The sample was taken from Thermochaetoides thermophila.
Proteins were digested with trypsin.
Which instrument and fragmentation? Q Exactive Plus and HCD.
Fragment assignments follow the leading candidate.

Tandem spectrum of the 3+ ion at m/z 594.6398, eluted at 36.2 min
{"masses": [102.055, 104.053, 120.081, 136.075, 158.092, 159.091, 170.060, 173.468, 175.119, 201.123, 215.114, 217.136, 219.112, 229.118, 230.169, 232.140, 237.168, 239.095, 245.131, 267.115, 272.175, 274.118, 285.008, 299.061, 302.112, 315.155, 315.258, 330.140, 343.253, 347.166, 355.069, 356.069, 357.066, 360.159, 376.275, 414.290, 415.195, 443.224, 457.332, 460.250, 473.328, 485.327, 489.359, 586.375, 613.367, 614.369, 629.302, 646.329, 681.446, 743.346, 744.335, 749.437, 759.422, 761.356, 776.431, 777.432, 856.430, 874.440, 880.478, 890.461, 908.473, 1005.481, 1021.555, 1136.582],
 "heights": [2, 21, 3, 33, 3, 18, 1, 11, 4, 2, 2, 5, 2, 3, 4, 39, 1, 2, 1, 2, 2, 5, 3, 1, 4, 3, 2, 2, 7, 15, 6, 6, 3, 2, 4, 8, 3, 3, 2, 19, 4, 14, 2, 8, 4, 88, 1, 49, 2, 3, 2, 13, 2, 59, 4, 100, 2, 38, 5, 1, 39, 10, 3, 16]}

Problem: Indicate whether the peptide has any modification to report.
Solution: Yes, list a TMT 6/10/11-plex tag on the N-terminus.

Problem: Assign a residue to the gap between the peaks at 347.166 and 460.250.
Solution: Gap 113.084: leucine or isoleucine (L/I), residue mass 113.084.

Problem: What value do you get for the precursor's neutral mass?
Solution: The neutral mass is 1780.898 Da, from (m/z − 1.00728) × 3.

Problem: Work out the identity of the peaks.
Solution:
175.119: y1 +R
232.140: y2 +G
347.166: y3 +D
460.250: y4 +L
646.329: y5 +W
761.356: y6 +D
874.440: y7 +L
1005.481: y8 +M
343.253: b1 +(tmt)-I
414.290: b2 +A
485.327: b3 +A
614.369: b4 +E
777.432: b5 +Y
908.473: b6 +M
1021.555: b7 +L
1136.582: b8 +D
158.092: y1-NH3
215.114: y2-NH3
330.140: y3-NH3
443.224: y4-NH3
629.302: y5-NH3
315.155: y5-NH3 2+
743.346: y6-H2O
744.335: y6-NH3
856.430: y7-H2O
759.422: b5-H2O
890.461: b6-H2O
315.258: a1
457.332: a3
586.375: a4
749.437: a5
880.478: a6
201.123: LD-CO internal
217.136: ML-CO internal
229.118: LD internal
245.131: ML internal
274.118: DW-CO internal
302.112: DW internal
360.159: MLD internal
415.195: LDW internal
102.055: E immonium
104.053: M immonium
136.075: Y immonium
159.091: W immonium
230.169: tag ion

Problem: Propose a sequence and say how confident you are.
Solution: (tmt)-IAAEYMLDWLDGR [near certain]